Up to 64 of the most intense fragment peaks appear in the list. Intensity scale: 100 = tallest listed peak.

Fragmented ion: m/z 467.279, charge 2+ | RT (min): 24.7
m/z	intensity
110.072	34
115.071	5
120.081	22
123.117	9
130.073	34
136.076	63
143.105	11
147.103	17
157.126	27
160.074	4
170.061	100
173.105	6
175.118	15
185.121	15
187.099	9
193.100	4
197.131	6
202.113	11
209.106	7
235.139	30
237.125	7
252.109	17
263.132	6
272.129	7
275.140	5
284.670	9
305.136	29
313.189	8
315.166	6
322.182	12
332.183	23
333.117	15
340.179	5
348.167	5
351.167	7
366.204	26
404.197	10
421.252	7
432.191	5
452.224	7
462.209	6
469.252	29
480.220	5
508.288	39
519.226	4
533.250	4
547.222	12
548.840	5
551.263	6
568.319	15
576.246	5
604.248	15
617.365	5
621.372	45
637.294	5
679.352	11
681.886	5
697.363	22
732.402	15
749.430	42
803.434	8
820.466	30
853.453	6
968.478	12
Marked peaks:
mz,ion
175.12,y1
322.18,y2
421.25,y3
508.29,y4
621.37,y5
749.43,y6
820.47,y7
313.19,b3
732.40,y6-NH3
803.43,y7-NH3
120.08,imm(F)
Ranked matches: {"LAQLSVFR": "confident"}
Chemical formula: C43H72N12O11
Backbone bonds with an ion: 7 of 7
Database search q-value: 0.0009
Source protein: Glia-derived nexin (SERPINE2, P07093)
Observed mass: 932.543 Da
Order taken from the database: none

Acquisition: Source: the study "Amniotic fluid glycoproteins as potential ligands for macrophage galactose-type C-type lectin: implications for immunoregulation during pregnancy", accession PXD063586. The analysed material came from Homo sapiens. Sample details: material: amniotic fluid. The digestion used trypsin. Source instrument: Orbitrap Exploris 480.